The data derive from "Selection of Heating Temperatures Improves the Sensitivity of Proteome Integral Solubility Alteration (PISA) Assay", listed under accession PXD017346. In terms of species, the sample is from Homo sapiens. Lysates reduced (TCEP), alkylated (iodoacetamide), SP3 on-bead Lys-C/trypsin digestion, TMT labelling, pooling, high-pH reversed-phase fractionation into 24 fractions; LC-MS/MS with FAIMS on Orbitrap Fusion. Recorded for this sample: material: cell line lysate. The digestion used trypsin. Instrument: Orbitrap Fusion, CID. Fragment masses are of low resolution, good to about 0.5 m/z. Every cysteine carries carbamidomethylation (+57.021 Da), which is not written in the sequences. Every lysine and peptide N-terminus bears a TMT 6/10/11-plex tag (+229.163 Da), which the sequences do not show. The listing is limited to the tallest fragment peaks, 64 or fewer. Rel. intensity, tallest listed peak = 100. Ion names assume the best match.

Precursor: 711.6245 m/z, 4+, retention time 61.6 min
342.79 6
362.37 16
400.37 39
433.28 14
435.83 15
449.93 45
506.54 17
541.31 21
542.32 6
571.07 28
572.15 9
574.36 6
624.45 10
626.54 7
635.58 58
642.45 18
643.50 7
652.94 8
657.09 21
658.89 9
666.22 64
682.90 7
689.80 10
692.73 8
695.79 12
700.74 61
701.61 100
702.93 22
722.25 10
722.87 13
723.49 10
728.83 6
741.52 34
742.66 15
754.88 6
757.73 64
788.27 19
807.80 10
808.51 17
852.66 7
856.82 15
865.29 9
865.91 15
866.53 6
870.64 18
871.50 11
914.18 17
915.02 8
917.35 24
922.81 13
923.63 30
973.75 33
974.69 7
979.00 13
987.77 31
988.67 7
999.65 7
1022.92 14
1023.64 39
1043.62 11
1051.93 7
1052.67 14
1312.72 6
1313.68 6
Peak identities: 433.28 = y2 +GK | 342.79 = y4(2+) +NH | 400.37 = y5(2+) +D | 449.93 = y6(2+) +V | 506.54 = y7(2+) +L | 571.07 = y8(2+) +E | 635.58 = y9(2+) +E | 700.74 = y10(2+) +M | 757.73 = y11(2+) +I | 807.80 = y12(2+) +T | 865.91 = y13(2+) +D | 922.81 = y14(2+) +D | 987.77 = y15(2+) +E | 658.89 = y15(3+) | 1051.93 = y16(2+) +E | 541.31 = b3 +VLV | 642.45 = b4 +T | 741.52 = b5 +V | 870.64 = b6 +E | 999.65 = b7 +E | 666.22 = b10(2+) +DDT | 722.87 = b11(2+) +I | 788.27 = b12(2+) +M | 917.35 = b14(2+) +EE | 973.75 = b15(2+) +L | 1022.92 = b16(2+) +V | 914.18 = y14-H2O(2+) | 624.45 = b4-H2O | 1312.72 = b10-H2O | 657.09 = b10-H2O(2+) | 542.32 = b3+i | 643.50 = b4+i | 742.66 = b5+i | 871.50 = b6+i
ID: VLVTVEEDDTIMEELVDNHGK
Estimated probability: 0.99
Modified residues: only the fixed ones
Intensity explained: 64%
Cleavages seen: 16 of 20
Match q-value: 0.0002
From protein: N-acetylneuraminate-9-phosphate synthase (NANS, Q9NR45)
Protein positions: 335-355
Order not shown by the fragments: V1-V3, N18-H19, G20-K21